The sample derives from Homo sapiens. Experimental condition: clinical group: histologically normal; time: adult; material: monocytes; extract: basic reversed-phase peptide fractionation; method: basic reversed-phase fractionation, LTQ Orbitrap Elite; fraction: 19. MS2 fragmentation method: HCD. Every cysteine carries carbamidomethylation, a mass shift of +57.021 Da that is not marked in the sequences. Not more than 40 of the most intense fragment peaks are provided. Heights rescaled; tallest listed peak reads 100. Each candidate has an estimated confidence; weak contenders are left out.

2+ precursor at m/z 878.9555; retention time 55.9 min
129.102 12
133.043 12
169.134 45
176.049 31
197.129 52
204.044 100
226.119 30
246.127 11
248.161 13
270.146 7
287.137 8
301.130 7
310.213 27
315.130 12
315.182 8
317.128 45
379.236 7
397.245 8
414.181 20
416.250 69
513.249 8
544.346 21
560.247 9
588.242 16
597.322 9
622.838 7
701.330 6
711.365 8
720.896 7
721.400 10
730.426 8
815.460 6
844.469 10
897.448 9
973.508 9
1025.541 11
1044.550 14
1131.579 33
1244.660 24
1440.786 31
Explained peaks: 129.102 [y1-H2O], 133.043 [immonium C(cam)], 169.134 [int PV-CO], 176.049 [a1], 197.129 [int PV], 204.044 [b1], 248.161 [y2], 270.146 [int PAT], 301.130 [int NW], 310.213 [int LPV], 315.130 [int AEN], 315.182 [int WK], 317.128 [b2], 397.245 [int PVIS], 414.181 [b3], 416.250 [y4], 513.249 [b4], 544.346 [y5], 597.322 [int PVISAE], 622.838 [y11++], 720.896 [y13++], 721.400 [y13++ iso1], 730.426 [y6], 844.469 [y7], 973.508 [y8], 1044.550 [y9], 1131.579 [y10], 1244.660 [y11], 1440.786 [y13]
Peptide call: [Carbamyl]-CLPVISAENWKPATK [0.99]
Modified residues: carbamylation on the N-terminus; Intensity explained: 84%; Neutral mass: 1755.896 Da